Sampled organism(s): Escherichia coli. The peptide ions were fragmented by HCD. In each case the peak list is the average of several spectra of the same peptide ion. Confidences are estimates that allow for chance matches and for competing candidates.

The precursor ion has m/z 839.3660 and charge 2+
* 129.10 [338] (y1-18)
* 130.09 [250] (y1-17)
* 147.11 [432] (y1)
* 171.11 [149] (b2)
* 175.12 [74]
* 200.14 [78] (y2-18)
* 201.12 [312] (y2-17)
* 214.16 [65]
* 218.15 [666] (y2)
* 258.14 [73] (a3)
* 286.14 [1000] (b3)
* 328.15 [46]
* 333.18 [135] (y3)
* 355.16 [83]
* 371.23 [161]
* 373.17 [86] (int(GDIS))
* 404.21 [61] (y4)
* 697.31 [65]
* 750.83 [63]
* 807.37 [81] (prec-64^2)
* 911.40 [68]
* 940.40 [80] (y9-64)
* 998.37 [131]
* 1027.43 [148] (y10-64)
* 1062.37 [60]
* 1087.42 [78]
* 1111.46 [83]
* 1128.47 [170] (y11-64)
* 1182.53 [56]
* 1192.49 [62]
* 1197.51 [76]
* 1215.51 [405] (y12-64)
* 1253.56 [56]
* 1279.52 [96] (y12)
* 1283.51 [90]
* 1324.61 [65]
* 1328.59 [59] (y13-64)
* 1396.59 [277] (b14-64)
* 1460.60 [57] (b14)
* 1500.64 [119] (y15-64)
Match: IGDISTSNEM(+15.99)STADAK with a sodium ion in place of a proton (+21.982 Da) (unlocalised)
Confidence: 99%
Species: Escherichia coli